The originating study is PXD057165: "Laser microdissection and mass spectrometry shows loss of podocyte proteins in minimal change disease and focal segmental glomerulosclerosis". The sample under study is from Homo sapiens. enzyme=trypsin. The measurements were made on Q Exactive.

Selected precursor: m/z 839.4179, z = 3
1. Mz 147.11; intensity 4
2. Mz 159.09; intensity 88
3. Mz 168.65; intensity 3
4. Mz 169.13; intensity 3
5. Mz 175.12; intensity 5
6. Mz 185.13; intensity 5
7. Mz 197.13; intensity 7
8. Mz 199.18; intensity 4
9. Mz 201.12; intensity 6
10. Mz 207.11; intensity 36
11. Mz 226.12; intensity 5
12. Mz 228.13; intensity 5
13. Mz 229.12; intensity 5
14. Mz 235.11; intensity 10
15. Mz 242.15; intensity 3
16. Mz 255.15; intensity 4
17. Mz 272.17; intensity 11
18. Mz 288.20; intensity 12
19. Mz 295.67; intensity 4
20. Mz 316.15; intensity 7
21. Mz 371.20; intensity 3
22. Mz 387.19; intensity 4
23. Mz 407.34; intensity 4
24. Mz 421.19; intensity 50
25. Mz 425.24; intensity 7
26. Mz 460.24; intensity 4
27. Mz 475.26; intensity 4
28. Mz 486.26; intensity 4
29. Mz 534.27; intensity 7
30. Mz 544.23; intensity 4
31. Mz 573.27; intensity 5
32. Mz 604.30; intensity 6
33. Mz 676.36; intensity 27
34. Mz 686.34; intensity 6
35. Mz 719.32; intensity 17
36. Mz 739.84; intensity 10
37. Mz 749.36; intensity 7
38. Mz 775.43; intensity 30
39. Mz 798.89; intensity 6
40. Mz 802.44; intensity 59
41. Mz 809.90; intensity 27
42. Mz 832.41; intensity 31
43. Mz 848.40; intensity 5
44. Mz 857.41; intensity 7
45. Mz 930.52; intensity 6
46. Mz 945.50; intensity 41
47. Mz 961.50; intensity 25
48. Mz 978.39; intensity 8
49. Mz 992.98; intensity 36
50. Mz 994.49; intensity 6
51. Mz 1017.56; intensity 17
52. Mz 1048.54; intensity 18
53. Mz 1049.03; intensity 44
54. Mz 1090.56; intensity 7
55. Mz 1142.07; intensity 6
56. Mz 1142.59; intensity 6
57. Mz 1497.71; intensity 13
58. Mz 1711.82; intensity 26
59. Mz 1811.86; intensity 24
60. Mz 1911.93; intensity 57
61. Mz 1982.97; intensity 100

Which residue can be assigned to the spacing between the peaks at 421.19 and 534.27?
The peaks are 113.08 apart, matching leucine or isoleucine (L/I) with residue mass 113.08.

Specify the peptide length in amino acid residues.
22 amino acid residues.

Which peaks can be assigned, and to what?
147.11 y1, 159.09 immonium W, 185.13 int. LA, 201.12 int. TV, 207.11 a2, 226.12 int. PQ, 235.11 b2, 316.15 int. TVD, 387.19 int. ATVD, 421.19 b3, 534.27 b4, 749.36 y13(2+), 798.89 y14(2+), 802.44 y7, 930.52 y8, 1017.56 y9, 1048.54 y19(2+), 1497.71 y13, 1711.82 y15, 1811.86 b16, 1911.93 y17, 1982.97 y18

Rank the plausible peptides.
SFWLATVDVSDMFSKPQSETLK, secure, 99%

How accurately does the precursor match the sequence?
Theory gives m/z 839.4174; the error is then +0.6 ppm.

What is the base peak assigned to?
At m/z 1982.97 the ion is y18, which denotes the last 18 residues (ATVDVSDMFSKPQSETLK), charge 1+.

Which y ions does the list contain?
y1, y7, y8, y9, y13, y14, y15, y17, y18 and y19.

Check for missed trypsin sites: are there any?
No, none.